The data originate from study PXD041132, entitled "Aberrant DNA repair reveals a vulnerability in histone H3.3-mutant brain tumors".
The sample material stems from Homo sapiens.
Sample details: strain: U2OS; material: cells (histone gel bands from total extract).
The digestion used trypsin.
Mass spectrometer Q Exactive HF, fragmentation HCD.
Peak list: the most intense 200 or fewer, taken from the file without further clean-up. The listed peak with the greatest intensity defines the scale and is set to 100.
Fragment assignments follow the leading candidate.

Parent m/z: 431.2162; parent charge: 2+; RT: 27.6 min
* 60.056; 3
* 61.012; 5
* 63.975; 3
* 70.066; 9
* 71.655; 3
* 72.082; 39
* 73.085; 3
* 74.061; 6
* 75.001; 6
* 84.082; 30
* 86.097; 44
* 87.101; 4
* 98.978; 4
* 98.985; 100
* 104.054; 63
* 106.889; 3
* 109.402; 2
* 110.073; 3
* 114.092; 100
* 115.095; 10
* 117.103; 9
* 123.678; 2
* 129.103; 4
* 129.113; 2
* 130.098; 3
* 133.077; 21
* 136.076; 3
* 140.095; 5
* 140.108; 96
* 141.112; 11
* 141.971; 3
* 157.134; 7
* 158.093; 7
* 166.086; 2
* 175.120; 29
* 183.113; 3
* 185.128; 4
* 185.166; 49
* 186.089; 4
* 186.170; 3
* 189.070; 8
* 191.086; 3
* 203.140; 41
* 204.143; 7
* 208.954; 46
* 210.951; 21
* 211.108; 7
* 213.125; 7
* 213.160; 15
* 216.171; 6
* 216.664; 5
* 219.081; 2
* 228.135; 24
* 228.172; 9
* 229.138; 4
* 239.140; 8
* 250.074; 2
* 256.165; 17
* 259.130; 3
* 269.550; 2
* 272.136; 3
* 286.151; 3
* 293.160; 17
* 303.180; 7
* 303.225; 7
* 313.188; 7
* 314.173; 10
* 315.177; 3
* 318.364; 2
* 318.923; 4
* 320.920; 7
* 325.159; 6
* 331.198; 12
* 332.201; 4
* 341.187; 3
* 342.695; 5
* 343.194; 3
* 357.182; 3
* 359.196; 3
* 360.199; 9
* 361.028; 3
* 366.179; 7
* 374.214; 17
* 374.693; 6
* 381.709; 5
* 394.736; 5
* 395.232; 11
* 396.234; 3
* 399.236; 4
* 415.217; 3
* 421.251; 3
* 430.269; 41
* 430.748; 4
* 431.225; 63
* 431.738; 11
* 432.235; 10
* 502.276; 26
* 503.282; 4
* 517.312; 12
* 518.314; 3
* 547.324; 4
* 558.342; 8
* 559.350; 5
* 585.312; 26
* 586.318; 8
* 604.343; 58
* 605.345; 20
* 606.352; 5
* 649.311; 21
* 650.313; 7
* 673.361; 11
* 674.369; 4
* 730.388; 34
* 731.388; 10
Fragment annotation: 175.120 [y1], 303.180 [y2], 374.214 [y3], 558.342 [y4], 673.361 [y5], 730.388 [y6], 189.070 [b2], 158.093 [y1-17], 286.151 [y2-17], 357.182 [y6-17^2+], 104.054 [imm. M], 129.113 [imm. R], 559.350 [y4 iso1], 674.369 [y5 iso1], 731.388 [y6 iso1]
Matches:
1. MGDK(prop)AQR, tentative
Precursor neutral mass: 860.418 Da